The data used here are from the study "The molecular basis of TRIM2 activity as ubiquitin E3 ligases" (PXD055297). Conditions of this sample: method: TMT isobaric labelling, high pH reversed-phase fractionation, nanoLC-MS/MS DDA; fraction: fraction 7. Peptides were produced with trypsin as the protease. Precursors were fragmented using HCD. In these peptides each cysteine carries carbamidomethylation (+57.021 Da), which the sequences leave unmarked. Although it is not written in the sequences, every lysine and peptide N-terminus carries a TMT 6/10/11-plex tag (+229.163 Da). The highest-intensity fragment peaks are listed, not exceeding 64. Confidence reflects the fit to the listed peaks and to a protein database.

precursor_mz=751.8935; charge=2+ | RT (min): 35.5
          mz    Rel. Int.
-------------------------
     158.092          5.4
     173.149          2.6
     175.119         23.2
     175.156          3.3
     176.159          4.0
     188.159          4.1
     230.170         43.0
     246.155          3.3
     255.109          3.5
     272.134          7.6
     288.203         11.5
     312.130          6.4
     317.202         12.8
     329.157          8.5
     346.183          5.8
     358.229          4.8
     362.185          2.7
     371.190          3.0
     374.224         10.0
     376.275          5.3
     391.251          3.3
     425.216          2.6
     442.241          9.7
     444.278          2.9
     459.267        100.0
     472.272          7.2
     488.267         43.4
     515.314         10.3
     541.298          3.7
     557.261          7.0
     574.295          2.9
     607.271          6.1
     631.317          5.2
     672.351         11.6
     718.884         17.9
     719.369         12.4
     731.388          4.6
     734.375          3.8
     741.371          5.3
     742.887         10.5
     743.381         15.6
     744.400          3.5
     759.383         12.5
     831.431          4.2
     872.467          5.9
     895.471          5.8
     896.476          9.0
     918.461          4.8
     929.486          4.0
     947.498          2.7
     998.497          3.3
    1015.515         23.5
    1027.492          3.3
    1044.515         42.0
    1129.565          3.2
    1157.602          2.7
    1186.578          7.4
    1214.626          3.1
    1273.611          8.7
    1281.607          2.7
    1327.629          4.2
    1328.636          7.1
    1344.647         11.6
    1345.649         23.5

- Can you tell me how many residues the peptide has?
  Residues: 13.

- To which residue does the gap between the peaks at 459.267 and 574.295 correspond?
  The gap is 115.028, which matches aspartate (D), residue mass 115.027.

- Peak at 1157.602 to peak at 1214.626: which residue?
  For a gap of 57.024, the match is glycine (G), with residue mass 57.021.

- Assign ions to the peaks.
  158.092 -> y1-NH3, 175.119 -> y1, 230.170 -> tag ion, 272.134 -> y2-NH3, 317.202 -> b1, 329.157 -> y3-NH3, 346.183 -> y3, 374.224 -> b2, 442.241 -> y4-NH3, 459.267 -> y4, 488.267 -> b3, 557.261 -> PSSLGD internal, 574.295 -> y5, 631.317 -> y6, 672.351 -> b5, 731.388 -> a6, 741.371 -> b6-H2O, 742.887 -> p-H2O 2+, 743.381 -> p-NH3 2+, 744.400 -> y7, 759.383 -> b6, 831.431 -> y8, 872.467 -> b7, 918.461 -> y9, 929.486 -> b8, 998.497 -> y10-NH3, 1015.515 -> y10, 1027.492 -> b9-NH3, 1044.515 -> b9, 1129.565 -> y11, 1157.602 -> b10, 1186.578 -> y12, 1214.626 -> b11

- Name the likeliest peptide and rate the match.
  SGNPSSLGDIGNR - very high, 99%